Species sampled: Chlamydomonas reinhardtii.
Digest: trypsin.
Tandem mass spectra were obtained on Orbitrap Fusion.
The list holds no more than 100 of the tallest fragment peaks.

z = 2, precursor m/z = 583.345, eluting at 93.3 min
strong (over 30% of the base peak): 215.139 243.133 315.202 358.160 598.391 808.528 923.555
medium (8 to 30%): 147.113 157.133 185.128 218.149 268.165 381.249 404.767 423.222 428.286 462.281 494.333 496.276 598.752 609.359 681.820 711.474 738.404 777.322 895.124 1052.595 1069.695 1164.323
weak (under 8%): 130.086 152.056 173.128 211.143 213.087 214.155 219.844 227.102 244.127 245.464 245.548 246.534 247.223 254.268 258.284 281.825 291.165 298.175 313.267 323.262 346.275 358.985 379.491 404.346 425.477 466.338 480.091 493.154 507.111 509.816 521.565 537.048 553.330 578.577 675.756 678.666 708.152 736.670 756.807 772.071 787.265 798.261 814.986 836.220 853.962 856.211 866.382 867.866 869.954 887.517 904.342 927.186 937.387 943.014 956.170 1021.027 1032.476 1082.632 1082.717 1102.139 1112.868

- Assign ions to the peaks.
  - 147.113: y1
- 218.149: y2
- 315.202: y3
- 428.286: y4
- 598.391: y6
- 711.474: y7
- 808.528: y8
- 404.767: y8++
- 923.555: y9
- 462.281: y9++
- 1052.595: y10
- 243.133: b2
- 358.160: b3
- 738.404: b7
- 130.086: y1-NH3
- 298.175: y3-NH3
- 215.139: a2
- 211.143: internal-PI
- 213.087: internal-DP
- 268.165: internal-PIG
- 381.249: internal-PIGL
- 494.333: internal-PIGLL

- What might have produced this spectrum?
  IEDPIGLLPAK
Chance of being right: 99%

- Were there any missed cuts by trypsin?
  No missed sites.

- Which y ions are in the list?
  y1, y2, y3, y4, y6, y7, y8, y9 and y10.

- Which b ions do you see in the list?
  b2, b3 and b7.